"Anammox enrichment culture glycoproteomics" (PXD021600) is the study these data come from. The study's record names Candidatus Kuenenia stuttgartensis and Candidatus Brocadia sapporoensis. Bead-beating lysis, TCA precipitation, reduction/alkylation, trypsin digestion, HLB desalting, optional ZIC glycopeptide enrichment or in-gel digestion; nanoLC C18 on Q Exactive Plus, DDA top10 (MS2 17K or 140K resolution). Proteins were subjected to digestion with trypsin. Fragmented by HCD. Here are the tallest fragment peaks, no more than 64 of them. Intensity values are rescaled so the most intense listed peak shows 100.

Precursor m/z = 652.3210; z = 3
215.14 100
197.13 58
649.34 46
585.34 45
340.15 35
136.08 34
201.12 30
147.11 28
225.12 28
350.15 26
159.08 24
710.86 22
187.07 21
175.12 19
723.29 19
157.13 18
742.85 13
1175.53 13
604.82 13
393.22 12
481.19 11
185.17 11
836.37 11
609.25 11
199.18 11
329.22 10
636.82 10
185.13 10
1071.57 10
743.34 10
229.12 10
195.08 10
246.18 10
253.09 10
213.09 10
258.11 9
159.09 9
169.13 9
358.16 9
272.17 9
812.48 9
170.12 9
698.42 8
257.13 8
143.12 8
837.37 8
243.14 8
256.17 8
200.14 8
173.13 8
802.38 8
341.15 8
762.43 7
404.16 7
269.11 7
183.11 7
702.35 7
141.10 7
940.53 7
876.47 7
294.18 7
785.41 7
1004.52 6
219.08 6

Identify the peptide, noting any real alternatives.
EIDLPDHMQNIGAQM(ox)VK (prob. 99%)

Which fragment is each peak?
- y1, 147.11
- y2, 246.18
- y3, 393.22
- y6, 649.34
- y7, 762.43
- y8, 876.47
- y9, 1004.52
- y11(2+), 636.82
- y13(2+), 742.85
- b2, 243.14
- b3, 358.16
- y3-64, 329.22
- y6-64, 585.34
- y7-64, 698.42
- y9-64, 940.53
- y10-64, 1071.57
- y11-64(2+), 604.82
- y13-64(2+), 710.86
- b2-18, 225.12
- b3-18, 340.15
- b7-18, 802.38
- b10-18, 1175.53
- a2, 215.14
- int. GAQ, 257.13
- int. PDH, 350.15
- int. GAQM(ox), 404.16
- int. PDHM, 481.19
- int. PDHMQ, 609.25
- int. PDHMQN, 723.29

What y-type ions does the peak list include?
y1, y2, y3, y6, y7, y8, y9, y11 and y13.

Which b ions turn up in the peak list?
b2 and b3.

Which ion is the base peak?
m/z 215.14 is a2: the first 2 residues (EI), charge 1+, minus CO.

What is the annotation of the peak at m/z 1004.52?
m/z 1004.52, ion y9, the last 9 residues (QNIGAQMVK), charge 1+.